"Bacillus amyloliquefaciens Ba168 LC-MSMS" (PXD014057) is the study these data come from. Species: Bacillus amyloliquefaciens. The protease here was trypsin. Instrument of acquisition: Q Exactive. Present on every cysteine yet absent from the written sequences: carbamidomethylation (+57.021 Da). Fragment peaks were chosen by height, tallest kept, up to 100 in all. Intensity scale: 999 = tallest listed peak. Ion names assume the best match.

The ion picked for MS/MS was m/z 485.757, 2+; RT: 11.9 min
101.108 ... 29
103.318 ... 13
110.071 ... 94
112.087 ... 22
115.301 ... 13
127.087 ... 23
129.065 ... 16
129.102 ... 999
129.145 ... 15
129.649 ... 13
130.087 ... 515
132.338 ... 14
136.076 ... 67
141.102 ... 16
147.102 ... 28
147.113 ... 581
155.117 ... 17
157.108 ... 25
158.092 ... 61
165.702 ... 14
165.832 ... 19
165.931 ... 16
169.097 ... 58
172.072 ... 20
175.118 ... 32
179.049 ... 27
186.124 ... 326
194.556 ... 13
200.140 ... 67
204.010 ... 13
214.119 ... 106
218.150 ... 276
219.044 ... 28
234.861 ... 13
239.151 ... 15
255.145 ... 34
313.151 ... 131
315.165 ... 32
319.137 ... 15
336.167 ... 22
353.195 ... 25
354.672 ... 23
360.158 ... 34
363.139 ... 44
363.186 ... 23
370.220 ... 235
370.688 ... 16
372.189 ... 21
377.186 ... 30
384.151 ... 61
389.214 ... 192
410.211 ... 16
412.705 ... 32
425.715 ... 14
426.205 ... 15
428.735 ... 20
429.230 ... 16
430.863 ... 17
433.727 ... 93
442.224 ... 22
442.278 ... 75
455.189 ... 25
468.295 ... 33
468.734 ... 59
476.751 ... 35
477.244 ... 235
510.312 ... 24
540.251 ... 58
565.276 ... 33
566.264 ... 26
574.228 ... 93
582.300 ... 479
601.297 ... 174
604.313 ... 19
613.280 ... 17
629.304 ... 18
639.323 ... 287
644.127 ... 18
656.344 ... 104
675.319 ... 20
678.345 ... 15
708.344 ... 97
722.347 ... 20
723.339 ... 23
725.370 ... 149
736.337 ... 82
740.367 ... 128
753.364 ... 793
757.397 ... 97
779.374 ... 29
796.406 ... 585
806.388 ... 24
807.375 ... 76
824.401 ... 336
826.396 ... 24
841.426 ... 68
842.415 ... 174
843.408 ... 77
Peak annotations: [(147.11, "y1"), (218.15, "y2"), (389.21, "y4"), (601.30, "y6"), (757.40, "y7"), (428.74, "y8++"), (214.12, "b2"), (370.22, "b3"), (582.30, "b5"), (639.32, "b6"), (753.36, "b7"), (377.19, "b7++"), (824.40, "b8"), (412.71, "b8++"), (129.10, "y1-H2O"), (130.09, "y1-NH3"), (200.14, "y2-H2O"), (315.17, "y3-NH3"), (372.19, "y4-NH3"), (740.37, "y7-NH3"), (370.69, "y7-NH3++"), (353.20, "b3-NH3"), (565.28, "b5-NH3"), (736.34, "b7-NH3"), (806.39, "b8-H2O"), (807.38, "b8-NH3"), (186.12, "a2"), (725.37, "a7"), (796.41, "a8"), (476.75, "precursor-H2O++"), (477.24, "precursor-NH3++"), (172.07, "int(GN)"), (384.15, "int(PDGN)"), (455.19, "int(PDGNA)"), (101.11, "immonium K"), (112.09, "immonium R-NH3")]
Peptide call: NVRPDGNAK
Certainty: very strong, 99%
Molecular formula: C39H67N15O14; Share of listed intensity explained: 76%; Cleavages seen: 7 of 8; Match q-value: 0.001; Measured neutral mass: 969.499 Da; Cleavage: one end was not made by the enzyme; Residues the ladder does not order: P4-D5